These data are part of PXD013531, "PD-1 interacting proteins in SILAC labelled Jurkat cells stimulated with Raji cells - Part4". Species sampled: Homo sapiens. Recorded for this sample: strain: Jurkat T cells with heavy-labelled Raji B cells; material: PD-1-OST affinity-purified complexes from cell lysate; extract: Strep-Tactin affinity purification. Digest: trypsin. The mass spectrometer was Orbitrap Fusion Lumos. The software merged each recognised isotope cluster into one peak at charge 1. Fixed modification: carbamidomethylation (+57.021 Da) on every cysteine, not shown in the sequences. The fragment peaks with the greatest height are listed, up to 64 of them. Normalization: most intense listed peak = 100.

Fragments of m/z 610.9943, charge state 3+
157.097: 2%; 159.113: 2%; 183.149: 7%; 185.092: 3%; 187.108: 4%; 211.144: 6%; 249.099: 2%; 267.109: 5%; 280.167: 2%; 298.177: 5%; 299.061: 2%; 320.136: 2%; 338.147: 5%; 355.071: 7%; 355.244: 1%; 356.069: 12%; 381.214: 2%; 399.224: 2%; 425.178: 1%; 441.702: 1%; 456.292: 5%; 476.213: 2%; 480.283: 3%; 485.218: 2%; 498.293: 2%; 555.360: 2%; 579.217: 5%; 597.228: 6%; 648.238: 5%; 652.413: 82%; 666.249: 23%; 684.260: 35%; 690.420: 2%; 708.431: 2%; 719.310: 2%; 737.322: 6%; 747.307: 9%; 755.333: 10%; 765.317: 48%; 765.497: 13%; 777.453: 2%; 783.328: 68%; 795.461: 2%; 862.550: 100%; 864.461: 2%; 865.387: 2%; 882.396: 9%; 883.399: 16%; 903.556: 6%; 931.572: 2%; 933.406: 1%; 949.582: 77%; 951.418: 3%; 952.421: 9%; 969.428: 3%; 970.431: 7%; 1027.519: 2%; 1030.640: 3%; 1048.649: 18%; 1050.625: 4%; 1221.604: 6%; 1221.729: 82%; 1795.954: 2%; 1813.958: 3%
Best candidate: EHASGDSVVSPLPVTTVK[Label:13C(6)15N(2)]
ID confidence: 99%
Lower-ranked matches: none close
Mods: a heavy SILAC label on K18 | Chemical formula: C73[13C]6H131N19[15N]2O28 | Theoretical neutral mass: 1829.9614 Da | Cleavages seen: 13 of 17 | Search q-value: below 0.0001 | Protein: Inositol 1,4,5-triphosphate receptor associated 2 (IRAG2, Q12912) | Protein positions: 176-193 | Organism: Homo sapiens | Residues whose order the peaks leave open: E1-H2, G5-D6, T16-K18
Fragment assignments: y8+ at 862.55; y6+ at 652.41; y9+ at 949.58; b8+ at 783.33; b8-H2O+ at 765.32; b7+ at 684.26; b7-H2O+ at 666.25; y10+ at 1048.65; y7+ at 765.50; a8+ at 755.33; b9+ at 882.40; int(PL-CO) at 183.15; b6+ at 597.23; int(PL) at 211.14; y4+ at 456.29; int(SPL) at 298.18; b2+ at 267.11; b6-H2O+ at 579.22; b3+ at 338.15; int(SV) at 187.11; b10-H2O+ at 951.42; int(SP) at 185.09; y10-H2O+ at 1030.64; b10+ at 969.43; b2-H2O+ at 249.10; int(SPL-H2O) at 280.17; y9-H2O+ at 931.57; b10-H2O++ at 476.21; int(PVTTV) at 498.29; int(SV-CO) at 159.11; int(PVTT) at 399.22; int(SP-CO) at 157.10; b10++ at 485.22; y5+ at 555.36; b3-H2O+ at 320.14; b4+ at 425.18; y3+ at 355.24; b9++ at 441.70